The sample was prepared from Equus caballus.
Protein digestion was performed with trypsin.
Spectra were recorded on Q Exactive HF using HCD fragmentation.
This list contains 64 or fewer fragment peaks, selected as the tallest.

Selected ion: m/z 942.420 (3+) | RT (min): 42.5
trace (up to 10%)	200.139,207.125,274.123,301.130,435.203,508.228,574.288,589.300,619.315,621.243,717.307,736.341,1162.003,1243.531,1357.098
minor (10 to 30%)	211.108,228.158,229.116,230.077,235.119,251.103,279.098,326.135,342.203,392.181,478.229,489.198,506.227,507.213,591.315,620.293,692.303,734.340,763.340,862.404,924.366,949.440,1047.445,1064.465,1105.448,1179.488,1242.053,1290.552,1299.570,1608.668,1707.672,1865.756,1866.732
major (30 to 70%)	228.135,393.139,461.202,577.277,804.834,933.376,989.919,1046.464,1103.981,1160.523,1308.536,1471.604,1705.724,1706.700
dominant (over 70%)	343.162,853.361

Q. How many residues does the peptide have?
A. It has 24 residues.

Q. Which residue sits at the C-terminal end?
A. The residue is arginine (R).

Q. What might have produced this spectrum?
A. LNDYLDIIC[Carbamidomethyl]PHYEDDSVADAAMER
ID confidence: high, 99%

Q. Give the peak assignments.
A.
- 200.139: a2
- 207.125: PH-CO internal
- 211.108: b2-NH3
- 228.135: b2
- 230.077: ND internal
- 235.119: PH internal
- 251.103: DY-CO internal
- 274.123: IC[Carbamidomethyl] internal
- 279.098: DY internal
- 301.130: HY internal
- 326.135: b3-NH3
- 342.203: LDI internal
- 343.162: b3
- 392.181: DYL internal
- 393.139: NDY internal
- 435.203: y3
- 478.229: a4
- 489.198: b4-NH3
- 506.227: b4
- 507.213: DYLD internal
- 577.277: y5
- 591.315: a5
- 619.315: b5
- 692.303: y6
- 717.307: b6-NH3
- 734.340: b6
- 763.340: y7
- 804.834: y14++
- 853.361: y15++
- 862.404: y8
- 924.366: y16-H2O++
- 933.376: y16++
- 949.440: y9
- 989.919: y17++
- 1046.464: y18++
- 1047.445: y10-NH3
- 1064.465: y10
- 1103.981: y19++
- 1160.523: b20++
- 1179.488: y11
- 1242.053: y21++
- 1290.552: y12-H2O
- 1299.570: y22++
- 1308.536: y12
- 1471.604: y13
- 1608.668: y14
- 1705.724: y15
- 1865.756: y16

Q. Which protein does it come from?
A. Ephrin-A1 (EFNA1, F6WFS0), residues 43 to 66.